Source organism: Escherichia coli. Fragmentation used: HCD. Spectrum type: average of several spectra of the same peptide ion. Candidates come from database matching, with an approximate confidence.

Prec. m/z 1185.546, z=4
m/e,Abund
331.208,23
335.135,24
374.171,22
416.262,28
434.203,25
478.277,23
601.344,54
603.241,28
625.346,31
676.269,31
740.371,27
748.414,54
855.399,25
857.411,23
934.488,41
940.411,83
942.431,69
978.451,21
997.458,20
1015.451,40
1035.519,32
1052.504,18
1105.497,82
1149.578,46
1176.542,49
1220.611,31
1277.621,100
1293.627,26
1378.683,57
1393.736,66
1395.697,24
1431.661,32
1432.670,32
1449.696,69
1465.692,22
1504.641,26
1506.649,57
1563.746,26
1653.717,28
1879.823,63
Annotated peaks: 416.262 y4; 601.344 y6; 676.269 b6; 748.414 y7; 934.488 y8; 997.458 b9-H2O; 1015.451 b9; 1035.519 y9; 1149.578 y10; 1220.611 y11; 1277.621 y12; 1378.683 y13; 1432.670 y14-NH3; 1449.696 y14; 1504.641 b13
Putative IDs: {"Q[Gln->pyro-Glu]PEHSNPLEC[Carbamidomethyl]DTLC[Carbamidomethyl]FM[Oxidation]GTTVVSGTAQAM[Oxidation]VIATGANTWFGQLAGR": "good, 90%"}
Formula: C202H312N56O68S4; Share of listed intensity explained: 42%; Bond coverage: 13 of 43; From protein: Magnesium-transporting ATPase, P-type 1 (mgtA, P0ABB8); Protein's organism: Escherichia coli